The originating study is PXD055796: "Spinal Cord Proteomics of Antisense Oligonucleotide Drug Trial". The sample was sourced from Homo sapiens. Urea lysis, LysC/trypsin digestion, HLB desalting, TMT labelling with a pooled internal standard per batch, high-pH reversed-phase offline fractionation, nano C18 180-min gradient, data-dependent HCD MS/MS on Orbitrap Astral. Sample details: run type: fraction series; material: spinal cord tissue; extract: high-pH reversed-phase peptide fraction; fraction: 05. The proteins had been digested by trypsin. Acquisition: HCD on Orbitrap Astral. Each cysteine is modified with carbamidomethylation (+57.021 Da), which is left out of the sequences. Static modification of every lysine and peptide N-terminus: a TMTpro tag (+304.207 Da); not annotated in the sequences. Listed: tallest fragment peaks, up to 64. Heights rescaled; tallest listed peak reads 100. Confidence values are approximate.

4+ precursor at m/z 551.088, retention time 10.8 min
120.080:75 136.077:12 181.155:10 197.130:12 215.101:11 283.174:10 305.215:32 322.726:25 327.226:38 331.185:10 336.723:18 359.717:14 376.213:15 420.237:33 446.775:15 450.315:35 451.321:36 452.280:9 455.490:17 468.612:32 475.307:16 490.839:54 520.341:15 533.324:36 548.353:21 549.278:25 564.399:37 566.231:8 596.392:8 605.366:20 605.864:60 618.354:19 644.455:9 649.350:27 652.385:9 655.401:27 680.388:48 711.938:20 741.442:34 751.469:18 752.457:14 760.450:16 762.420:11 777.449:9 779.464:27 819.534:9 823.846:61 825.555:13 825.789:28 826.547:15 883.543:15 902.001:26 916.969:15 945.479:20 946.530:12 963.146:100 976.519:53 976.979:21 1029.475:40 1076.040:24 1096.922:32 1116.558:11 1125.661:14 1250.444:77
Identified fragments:
451.32 → y_1 +K
490.84 → y_3++ +PK
548.35 → y_4++ +D
605.86 → y_5++ +D
655.40 → y_6++ +V
711.94 → y_7++ +I
420.24 → b_1 +D
533.32 → b_2 +L
680.39 → b_3 +F
779.46 → b_4 +V
751.47 → a_4
120.08 → imm(F)
305.22 → whole tag
Matches:
1. DLFVIVDDPKK 99%
Modified residues: only the fixed ones; Elemental formula: C84[13C]21H172N16[15N]6O27; Matched intensity: 30%; Backbone bonds with an ion: 9 of 10; Protein match: Sorting nexin-30 (SNX30, Q5VWJ9); Order not shown by the fragments: P9-K10